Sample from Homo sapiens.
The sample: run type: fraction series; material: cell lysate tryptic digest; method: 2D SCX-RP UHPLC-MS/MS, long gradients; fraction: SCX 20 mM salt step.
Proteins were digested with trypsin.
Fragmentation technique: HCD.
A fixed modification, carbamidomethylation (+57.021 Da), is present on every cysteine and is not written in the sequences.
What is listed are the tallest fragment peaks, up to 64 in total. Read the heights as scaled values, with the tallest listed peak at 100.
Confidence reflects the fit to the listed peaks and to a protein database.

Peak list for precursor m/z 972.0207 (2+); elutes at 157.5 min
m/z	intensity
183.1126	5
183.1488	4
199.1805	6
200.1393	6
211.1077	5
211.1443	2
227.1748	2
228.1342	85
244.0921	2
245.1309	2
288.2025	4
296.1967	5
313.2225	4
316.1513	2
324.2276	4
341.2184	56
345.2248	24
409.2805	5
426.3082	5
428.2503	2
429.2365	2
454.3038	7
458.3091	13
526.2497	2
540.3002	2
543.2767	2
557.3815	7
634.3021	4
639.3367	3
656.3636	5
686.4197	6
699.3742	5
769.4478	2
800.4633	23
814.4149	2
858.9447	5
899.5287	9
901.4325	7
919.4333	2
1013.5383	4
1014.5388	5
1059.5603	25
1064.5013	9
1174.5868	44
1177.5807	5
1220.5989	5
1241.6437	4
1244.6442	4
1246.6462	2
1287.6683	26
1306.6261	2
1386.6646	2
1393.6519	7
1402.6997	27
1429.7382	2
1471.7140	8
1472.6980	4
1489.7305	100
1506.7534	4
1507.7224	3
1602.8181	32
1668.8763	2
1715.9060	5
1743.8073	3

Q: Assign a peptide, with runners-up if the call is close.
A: LNIISN(+0.98)LDCVNEVIGIR
P(correct): 0.99
Alternatives: none close

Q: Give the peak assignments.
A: 1489.73 y13, 228.13 b2, 341.22 b3, 1174.59 y10, 1602.82 y14, 1402.70 y12, 1287.67 y11, 1059.56 y9, 345.22 y3, 800.46 y7, 458.31 y4, 899.53 y8, 1471.71 y13-H2O, 454.30 b4, 557.38 y5, 199.18 internal II-CO, 200.14 a2, 686.42 y6, 211.11 b2-NH3, 656.36 b6, 1715.91 y15, 426.31 a4, 313.22 a3, 288.20 y2, 1472.70 y13-NH3, 639.34 b6-NH3, 227.17 internal II, 428.25 internal NIIS, 316.15 internal ISN(+0.98), 769.45 b7, 429.24 internal IISN(+0.98), 1386.66 b12, 244.09 internal NE

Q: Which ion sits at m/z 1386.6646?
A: The peak at m/z 1386.6646 is b12: the first 12 residues (LNIISNLDCVNE), charge 1+.

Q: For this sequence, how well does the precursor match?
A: Error +3.8 ppm vs. calculated m/z 972.0170.

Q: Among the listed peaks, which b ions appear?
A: b2, b3, b4, b6, b7 and b12.